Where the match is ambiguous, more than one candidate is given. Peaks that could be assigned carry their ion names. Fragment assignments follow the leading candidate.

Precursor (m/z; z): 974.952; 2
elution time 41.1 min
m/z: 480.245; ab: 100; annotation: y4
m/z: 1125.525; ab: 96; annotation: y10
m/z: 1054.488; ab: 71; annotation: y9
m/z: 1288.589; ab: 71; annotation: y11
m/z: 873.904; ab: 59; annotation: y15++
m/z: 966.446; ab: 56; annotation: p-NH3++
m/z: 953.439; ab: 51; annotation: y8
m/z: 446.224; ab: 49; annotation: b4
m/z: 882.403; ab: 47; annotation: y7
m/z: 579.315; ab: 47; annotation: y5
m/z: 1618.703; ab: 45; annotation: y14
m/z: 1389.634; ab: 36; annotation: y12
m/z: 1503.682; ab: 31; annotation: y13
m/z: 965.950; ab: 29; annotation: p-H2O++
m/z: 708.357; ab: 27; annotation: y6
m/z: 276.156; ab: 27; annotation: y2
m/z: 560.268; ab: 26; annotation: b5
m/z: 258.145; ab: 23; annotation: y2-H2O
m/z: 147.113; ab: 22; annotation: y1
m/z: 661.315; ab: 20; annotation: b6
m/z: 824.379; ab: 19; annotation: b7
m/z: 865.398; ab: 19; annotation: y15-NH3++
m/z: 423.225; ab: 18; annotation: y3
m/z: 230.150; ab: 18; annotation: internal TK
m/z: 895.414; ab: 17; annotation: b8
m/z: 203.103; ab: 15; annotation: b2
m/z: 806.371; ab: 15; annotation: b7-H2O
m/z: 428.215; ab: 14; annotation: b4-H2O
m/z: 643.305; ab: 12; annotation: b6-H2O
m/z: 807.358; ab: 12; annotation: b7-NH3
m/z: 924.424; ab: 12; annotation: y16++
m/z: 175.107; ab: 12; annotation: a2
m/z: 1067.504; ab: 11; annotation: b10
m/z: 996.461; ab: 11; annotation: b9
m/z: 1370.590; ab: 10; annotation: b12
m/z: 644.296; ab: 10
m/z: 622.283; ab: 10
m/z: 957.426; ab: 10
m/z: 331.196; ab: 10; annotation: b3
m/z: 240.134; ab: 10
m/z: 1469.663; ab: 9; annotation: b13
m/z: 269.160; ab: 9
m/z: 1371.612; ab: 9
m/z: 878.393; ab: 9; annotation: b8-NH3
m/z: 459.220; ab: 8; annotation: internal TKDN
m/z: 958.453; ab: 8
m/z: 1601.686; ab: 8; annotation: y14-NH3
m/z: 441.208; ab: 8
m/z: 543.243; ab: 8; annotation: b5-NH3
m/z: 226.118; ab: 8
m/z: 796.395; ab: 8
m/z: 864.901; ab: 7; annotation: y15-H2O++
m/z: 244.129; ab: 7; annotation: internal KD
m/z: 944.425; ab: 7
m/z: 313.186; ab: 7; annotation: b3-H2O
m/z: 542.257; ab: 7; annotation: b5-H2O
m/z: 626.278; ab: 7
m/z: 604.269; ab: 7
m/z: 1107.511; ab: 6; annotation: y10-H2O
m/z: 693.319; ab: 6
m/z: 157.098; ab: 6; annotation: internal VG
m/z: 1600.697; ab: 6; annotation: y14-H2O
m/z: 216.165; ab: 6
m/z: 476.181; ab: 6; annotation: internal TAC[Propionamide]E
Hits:
  TTKDNTYATAC[Propionamide]EVGFEK (confidence 90%)
Chemical formula: C83H129N21O31S
Calculated monoisotopic mass: 1947.8884 Da
Share of listed intensity explained: 91%
Bond coverage: 16 of 16
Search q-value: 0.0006
Protein: Alkaline phosphatase (Esi_0016_0048, D7FLI4)
Protein's organism: Ectocarpus siliculosus

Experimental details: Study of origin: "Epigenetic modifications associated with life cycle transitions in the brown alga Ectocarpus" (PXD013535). The sample comes from Ectocarpus siliculosus. The sample: strain: Ec32; material: histones from isolated nuclei; extract: acid-extracted histones, SDS-PAGE gel band, protease digest. Protease: trypsin. MS/MS on Q Exactive HF-X, fragmentation by HCD.